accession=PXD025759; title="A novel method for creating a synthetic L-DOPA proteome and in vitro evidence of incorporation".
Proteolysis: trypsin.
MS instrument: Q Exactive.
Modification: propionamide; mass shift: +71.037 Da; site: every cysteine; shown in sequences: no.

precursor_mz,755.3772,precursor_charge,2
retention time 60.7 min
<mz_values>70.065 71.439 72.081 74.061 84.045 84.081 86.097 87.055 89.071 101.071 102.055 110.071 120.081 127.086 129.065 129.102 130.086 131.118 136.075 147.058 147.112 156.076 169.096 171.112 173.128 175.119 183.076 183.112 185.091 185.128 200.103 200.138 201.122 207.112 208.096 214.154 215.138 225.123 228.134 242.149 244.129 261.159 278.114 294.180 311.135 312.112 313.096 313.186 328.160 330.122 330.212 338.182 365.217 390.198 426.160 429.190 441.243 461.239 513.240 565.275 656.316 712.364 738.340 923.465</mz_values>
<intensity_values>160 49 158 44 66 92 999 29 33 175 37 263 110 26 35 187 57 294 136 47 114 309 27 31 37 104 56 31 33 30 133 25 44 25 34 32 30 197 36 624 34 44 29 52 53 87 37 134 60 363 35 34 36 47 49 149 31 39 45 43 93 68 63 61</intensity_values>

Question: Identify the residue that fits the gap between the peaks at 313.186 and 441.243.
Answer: It works out to 128.057, which fits glutamine (Q) (residue mass 128.059).

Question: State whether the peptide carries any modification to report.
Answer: No reportable modification.

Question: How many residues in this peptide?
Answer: Length: 13 residues.

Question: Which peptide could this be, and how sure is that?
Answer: LQAQQDAVNIVCH 99%

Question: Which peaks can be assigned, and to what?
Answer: 86.097 is imm. L/I, 242.149 is b2, 330.122 is y2, 156.076 is y1, 110.071 is imm. H, 225.123 is b2-NH3, 101.071 is imm. Q, 72.081 is imm. V, 429.190 is y3, 313.186 is b3, 200.103 is QA internal, 656.316 is y5, 312.112 is y2-H2O, 84.045 is imm. Q-NH3, 738.340 is b7-NH3, 328.160 is QAQ internal, 228.134 is NI internal, 214.154 is a2, 171.112 is AV internal, 441.243 is b4, 87.055 is imm. N, 200.138 is NI-CO internal